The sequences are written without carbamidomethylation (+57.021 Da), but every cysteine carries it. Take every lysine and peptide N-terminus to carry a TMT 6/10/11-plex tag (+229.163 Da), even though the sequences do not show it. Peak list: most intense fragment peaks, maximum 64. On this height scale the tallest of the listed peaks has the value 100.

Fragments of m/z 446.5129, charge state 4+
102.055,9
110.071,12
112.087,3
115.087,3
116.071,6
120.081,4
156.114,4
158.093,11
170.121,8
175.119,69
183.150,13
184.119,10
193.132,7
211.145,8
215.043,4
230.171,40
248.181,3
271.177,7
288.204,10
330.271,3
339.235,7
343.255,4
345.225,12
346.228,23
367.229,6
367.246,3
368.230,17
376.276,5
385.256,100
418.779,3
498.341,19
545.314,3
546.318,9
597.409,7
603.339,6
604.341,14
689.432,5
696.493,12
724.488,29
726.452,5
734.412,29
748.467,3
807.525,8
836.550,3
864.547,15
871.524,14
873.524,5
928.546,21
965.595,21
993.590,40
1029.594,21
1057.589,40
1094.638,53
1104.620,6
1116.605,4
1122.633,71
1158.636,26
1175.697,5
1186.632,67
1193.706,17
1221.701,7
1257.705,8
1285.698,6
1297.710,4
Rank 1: HKM[Oxidation]GEEVIPLR, probability 0.99
Calculated mass: 1782.0228 Da | Share of listed intensity explained: 74% | Cleavages seen: 10 of 10 | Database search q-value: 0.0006 | Organism: Homo sapiens | Precursor neutral mass: 1782.022 Da
Ions assigned: 175.119 y1, 288.204 y2, 385.256 y3, 193.132 y3^2+, 498.341 y4, 597.409 y5, 726.452 y6, 367.229 b1, 184.119 b1^2+, 724.488 b2, 871.524 b3, 928.546 b4, 1057.589 b5, 1186.632 b6, 1285.698 b7, 158.093 y1-NH3, 271.177 y2-NH3, 367.246 y3-H2O, 368.230 y3-NH3, 807.525 b3-CH4SO, 864.547 b4-CH4SO, 993.590 b5-CH4SO, 1122.633 b6-CH4SO, 1221.701 b7-CH4SO, 339.235 a1, 696.493 a2, 1029.594 a5, 1158.636 a6, 1257.705 a7, 183.150 internal IP-CO, 211.145 internal IP, 102.055 Imm-E, 110.071 Imm-H, 112.087 Imm-R-NH3, 230.171 whole tag

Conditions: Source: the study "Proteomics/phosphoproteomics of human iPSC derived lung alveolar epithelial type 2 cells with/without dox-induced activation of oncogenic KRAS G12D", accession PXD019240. The sample comes from Homo sapiens. Conditions of this sample: strain: iPSC line with NKX2-1 GFP and SFTPC tdTomato reporters; material: iPSC-derived alveolar epithelial type 2 cells; genotype: doxycycline-inducible KRAS G12D in AAVS1; extract: whole proteome; tmt mix: doxycycline vs vehicle. Proteins were digested with trypsin. Which instrument? Q Exactive HF-X. Fragment m/z values are singly charged equivalents where a charge could be assigned, and as recorded otherwise.